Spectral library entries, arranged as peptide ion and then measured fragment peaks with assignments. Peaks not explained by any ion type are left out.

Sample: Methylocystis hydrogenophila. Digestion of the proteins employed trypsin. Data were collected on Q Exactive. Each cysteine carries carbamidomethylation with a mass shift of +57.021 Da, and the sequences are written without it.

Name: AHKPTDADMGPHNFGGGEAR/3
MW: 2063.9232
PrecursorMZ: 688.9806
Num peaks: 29
175.120 8 y1
181.108 17 a2
199.108 3 int PT
209.103 100 b2
246.156 12 y2
266.161 12 int HK
314.135 2 int PTD
337.199 15 b3
500.200 8 int PTDAD
521.247 4 y10^2
546.265 9 y6
549.761 2 y11^2
615.278 20 y12^2
693.336 10 y7
708.313 3 y14^2
790.352 2 y8-NH3
807.370 13 y8
816.356 8 y16^2
836.401 4 b8
855.876 4 y17-H2O^2
856.373 10 y17-NH3^2
864.874 84 y17^2
920.421 3 y18-NH3^2
920.915 3 y18-NH3^2 13C
928.926 19 y18^2
929.421 25 y18^2 13C
1041.490 11 y10
1098.512 14 y11
1229.553 4 y12
Confidence: secure, 99%